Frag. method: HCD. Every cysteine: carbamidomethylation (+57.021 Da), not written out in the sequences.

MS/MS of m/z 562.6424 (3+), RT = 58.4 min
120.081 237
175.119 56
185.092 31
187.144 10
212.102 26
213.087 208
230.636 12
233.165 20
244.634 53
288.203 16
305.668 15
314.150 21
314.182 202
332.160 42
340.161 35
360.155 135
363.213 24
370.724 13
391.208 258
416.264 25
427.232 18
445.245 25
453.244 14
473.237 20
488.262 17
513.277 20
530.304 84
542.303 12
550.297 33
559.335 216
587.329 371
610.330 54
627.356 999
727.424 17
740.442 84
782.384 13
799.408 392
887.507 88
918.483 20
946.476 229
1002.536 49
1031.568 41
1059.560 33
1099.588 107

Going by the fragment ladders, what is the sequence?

The precursor at m/z 562.6424 with charge 3+ has a neutral mass of 1684.905 Da.

y series, C-terminal residue first, counted from water plus a proton (19.018):
y1 175.119: +156.101 = R
y2 288.203: +113.084 = L/I
y3 416.264: +128.061 = Q
y4 530.304: +114.040 = N
y5 627.356: +97.052 = P
y6 740.442: +113.086 = L/I
y7 887.507: +147.065 = F
y8 1002.536: +115.029 = D
y9 1099.588: +97.052 = P
Remaining mass between the last y ion and MH+: 586.32 = a gap, not read here

b series, read from the N-terminus, beginning at a proton (1.007):
b? 391.208: +390.201 = a gap, not read here
b? 488.262: +97.054 = P
b? 587.329: +99.067 = V
b? 799.408: +212.079 = perhaps D + P (order unknown)
b? 946.476: +147.068 = F
b? 1059.560: +113.084 = L/I

Sequence with mass gaps: <390.201>PVPDFLPNQLR. Any L could be I.

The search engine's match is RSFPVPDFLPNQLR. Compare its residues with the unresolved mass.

Gap 390.201 -> RSF (390.202)
Whole peptide: calculated 1684.905 Da, measured 1684.905.

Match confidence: near certain, 99%
Peak annotations:
y5: 627.356
b7: 799.408
b5: 587.329
b3: 391.208
F immonium: 120.081
b8: 946.476
a5: 559.335
internal PD: 213.087
y5²⁺: 314.182
internal PDF: 360.155
y9: 1099.588
y7: 887.507
y6: 740.442
y4: 530.304
y1: 175.119
y5-NH3: 610.330
b4²⁺: 244.634
y8: 1002.536
internal SFP: 332.160
a9: 1031.568
internal PNQ: 340.161
y9²⁺: 550.297
b9: 1059.560
internal PD-CO: 185.092
internal PN: 212.102
y3: 416.264
a3: 363.213
internal SFP-H2O: 314.150
a8: 918.483
internal PDFL: 473.237
y4-NH3: 513.277
b4: 488.262
y2: 288.203
y5-NH3²⁺: 305.668
internal LPNQ: 453.244
b7-NH3: 782.384
y6²⁺: 370.724